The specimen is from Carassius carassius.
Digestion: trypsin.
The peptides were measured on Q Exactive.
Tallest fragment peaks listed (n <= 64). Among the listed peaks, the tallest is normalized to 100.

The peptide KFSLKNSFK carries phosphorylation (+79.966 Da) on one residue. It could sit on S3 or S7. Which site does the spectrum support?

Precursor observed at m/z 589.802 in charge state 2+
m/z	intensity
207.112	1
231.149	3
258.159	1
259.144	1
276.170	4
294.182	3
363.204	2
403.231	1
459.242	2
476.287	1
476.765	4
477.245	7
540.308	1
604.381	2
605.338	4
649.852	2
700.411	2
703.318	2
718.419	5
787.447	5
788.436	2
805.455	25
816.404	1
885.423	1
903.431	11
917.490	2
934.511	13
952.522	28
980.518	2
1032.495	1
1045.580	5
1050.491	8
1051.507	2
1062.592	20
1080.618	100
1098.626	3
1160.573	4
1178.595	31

S7 fits b5+ at 604.381, y5+ at 703.318 and y6+ at 816.404; the alternative, S3, fails to. Site = S7; peptide = KFSLKNS[+79.9663]FK.

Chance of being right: 99%
Annotation: {"b2-H2O+": 258.159, "b2-NH3+": 259.144, "b2+": 276.170, "y2+": 294.182, "b3+": 363.204, "y7-H3PO4++": 403.231, "b4+": 476.287, "y8-H3PO4++": 476.765, "y4-H3PO4+": 477.245, "b5+": 604.381, "y5-H3PO4+": 605.338, "b6-H2O+": 700.411, "y5+": 703.318, "b6+": 718.419, "b7-H3PO4+": 787.447, "y7-H3PO4+": 805.455, "y6+": 816.404, "b7+": 885.423, "y7+": 903.431, "b8-H3PO4+": 934.511, "y8-H3PO4+": 952.522, "b8+": 1032.495, "y8+": 1050.491, "parent+": 1178.595}